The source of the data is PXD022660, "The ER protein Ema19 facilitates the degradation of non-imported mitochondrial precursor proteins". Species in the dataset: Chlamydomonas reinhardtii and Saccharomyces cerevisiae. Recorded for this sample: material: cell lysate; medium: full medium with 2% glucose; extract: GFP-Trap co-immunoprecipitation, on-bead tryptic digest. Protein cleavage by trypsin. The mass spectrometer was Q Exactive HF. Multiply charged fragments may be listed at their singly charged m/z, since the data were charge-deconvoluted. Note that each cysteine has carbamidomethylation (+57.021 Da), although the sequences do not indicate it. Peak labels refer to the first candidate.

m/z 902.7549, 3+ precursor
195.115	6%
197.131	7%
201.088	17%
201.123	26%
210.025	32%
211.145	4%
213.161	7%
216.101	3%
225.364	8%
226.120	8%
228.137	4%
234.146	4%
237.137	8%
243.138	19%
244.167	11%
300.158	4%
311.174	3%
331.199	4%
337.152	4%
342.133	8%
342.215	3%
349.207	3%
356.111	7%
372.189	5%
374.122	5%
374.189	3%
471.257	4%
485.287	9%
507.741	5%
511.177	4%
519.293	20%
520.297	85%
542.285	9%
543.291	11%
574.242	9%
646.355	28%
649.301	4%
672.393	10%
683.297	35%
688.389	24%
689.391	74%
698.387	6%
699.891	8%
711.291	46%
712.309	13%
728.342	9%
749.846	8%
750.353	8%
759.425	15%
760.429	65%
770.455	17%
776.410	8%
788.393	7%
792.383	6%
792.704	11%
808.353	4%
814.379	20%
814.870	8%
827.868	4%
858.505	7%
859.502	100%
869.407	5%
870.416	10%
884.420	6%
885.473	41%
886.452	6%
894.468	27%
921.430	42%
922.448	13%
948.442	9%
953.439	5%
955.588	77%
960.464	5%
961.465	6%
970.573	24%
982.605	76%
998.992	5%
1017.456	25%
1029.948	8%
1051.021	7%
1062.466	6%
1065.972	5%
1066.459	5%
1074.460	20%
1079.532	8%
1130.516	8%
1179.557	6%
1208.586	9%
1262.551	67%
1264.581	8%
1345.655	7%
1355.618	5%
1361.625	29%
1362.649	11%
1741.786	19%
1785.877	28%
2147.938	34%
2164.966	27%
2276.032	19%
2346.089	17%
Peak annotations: y9 1079.532 | y10 1208.586 | y11 1345.655 | b2 201.123 | b5 574.242 | b6 711.291 | b7 808.353 | b8 921.430 | b11 1262.551 | b12 1361.625 | b13^2+ 749.846 | b14^2+ 814.379 | b15 1741.786 | b17^2+ 1017.456 | b18 2147.938 | b18^2+ 1074.460 | b19 2276.032 | y2-H2O 243.138 | y15-H2O^2+ 884.420 | b18-NH3^2+ 1065.972 | b20-NH3^2+ 1179.557 | int VAE 300.158 | int PED 342.133 | int NKV 342.215 | int EED-H2O 356.111 | int ENK 372.189 | int EED 374.122 | int ENKV 471.257 | int EEDH 511.177 | b13^2+ isotope 750.353
First choice: TVEEDHPIPEDVHENYENKVAEL (0.99)
Formula: C117H176N30O44; Calculated monoisotopic mass: 2705.2457 Da; Mass error: -1.0 ppm; Explained intensity: 29%; Backbone bonds with an ion: 13 of 22; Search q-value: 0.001; Order not shown by the fragments: T1-V2, E3-D5, P9-D11, Y16-E17, V20-L23